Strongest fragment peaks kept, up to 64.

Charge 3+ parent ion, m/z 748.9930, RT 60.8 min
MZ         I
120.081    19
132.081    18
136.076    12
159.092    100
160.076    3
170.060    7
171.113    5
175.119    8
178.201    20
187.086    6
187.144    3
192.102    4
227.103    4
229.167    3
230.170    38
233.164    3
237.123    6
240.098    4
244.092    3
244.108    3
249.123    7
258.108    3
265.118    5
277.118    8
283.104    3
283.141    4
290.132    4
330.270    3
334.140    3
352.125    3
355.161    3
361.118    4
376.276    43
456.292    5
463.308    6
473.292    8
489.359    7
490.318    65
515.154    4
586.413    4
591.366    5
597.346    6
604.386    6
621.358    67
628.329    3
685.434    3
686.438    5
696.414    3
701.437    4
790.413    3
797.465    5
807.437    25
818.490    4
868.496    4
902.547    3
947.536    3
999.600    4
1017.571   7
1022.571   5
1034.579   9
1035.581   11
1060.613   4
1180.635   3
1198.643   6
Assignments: {"120.081": "immonium F", "159.092": "immonium W", "230.170": "cleaved tag", "240.098": "int EQ-H2O", "244.092": "int QD", "244.108": "int GW", "249.123": "a2", "258.108": "int EQ", "277.118": "b2", "334.140": "b3", "361.118": "int C(cam)AE", "376.276": "y1", "473.292": "y2-NH3", "490.318": "y2", "621.358": "y3", "790.413": "y4-NH3", "807.437": "y4"}
First choice: FEGNC(cam)AEQDGSGWWMNK(tmt) - 90%
Modified residues: carbamidomethylation on C5 and a TMT 6/10/11-plex tag on K17; Formula: C94[13C]4H138N25[15N]O31S2; Precursor mass error: +0.2 ppm; Measured neutral mass: 2243.957 Da

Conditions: Material from Mus musculus was analysed. Sample conditions: run type: fraction series; material: liver; genotype: Hlcs floxed; time: 24 h fasted; tmt mix: eGFP-injected control and iCre-injected Hlcs liver knockout; fraction: 15. Protease: trypsin. Fragment spectra were generated by HCD and measured on Orbitrap Fusion Lumos.